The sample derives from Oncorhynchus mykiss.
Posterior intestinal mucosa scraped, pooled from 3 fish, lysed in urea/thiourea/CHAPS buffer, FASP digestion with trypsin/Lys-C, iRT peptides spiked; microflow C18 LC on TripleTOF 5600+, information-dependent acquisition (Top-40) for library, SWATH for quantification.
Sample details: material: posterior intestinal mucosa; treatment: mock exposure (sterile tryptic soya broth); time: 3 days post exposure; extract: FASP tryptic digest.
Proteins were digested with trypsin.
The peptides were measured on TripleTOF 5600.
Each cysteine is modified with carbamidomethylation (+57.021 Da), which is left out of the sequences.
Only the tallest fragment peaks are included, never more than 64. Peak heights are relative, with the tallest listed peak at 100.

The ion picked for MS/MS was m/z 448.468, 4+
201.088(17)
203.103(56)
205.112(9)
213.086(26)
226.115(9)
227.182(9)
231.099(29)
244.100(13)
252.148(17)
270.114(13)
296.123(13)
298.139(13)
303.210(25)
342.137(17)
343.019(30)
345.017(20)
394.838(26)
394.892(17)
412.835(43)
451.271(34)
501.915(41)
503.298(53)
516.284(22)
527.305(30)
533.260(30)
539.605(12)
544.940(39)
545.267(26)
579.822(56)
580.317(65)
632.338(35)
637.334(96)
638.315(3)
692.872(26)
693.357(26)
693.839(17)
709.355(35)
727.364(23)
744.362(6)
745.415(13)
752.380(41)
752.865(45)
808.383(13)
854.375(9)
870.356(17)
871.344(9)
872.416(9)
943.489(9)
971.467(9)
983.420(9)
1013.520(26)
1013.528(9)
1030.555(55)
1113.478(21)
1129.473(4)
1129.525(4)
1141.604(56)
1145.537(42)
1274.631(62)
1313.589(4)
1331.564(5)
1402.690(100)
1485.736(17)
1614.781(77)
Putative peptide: SAETEDQERLEAERK (secure)
Mods: none
Formula: C71H119N23O31
Measured neutral mass: 1789.843 Da
Order taken from the database: S1-A2, A12-E13, R14-K15
Annotation:
201.088(17) internal AE
203.103(56) internal ET-CO
205.112(9) ?
213.086(26) internal ET-H2O
226.115(9) ?
227.182(9) ?
231.099(29) internal ET
244.100(13) ?
252.148(17) y4^2+
270.114(13) ?
296.123(13) ?
298.139(13) ?
303.210(25) y2
342.137(17) ?
343.019(30) ?
345.017(20) ?
394.838(26) ?
394.892(17) ?
412.835(43) ?
451.271(34) y7^2+
501.915(41) y12^3+
503.298(53) y4
516.284(22) ?
527.305(30) ?
533.260(30) ?
539.605(12) ?
544.940(39) y13^3+
545.267(26) ?
579.822(56) y9^2+
580.317(65) ?
632.338(35) y5
637.334(96) y10^2+
638.315(3) ?
692.872(26) ?
693.357(26) ?
693.839(17) ?
709.355(35) ?
727.364(23) ?
744.362(6) ?
745.415(13) y6
752.380(41) y12^2+
752.865(45) ?
808.383(13) y13-NH3^2+
854.375(9) ?
870.356(17) ?
871.344(9) ?
872.416(9) ?
943.489(9) ?
971.467(9) ?
983.420(9) ?
1013.520(26) ?
1013.528(9) y8-NH3
1030.555(55) y8
1113.478(21) ?
1129.473(4) ?
1129.525(4) ?
1141.604(56) y9-NH3
1145.537(42) ?
1274.631(62) ?
1313.589(4) ?
1331.564(5) ?
1402.690(100) y11
1485.736(17) y12-H2O
1614.781(77) y13-H2O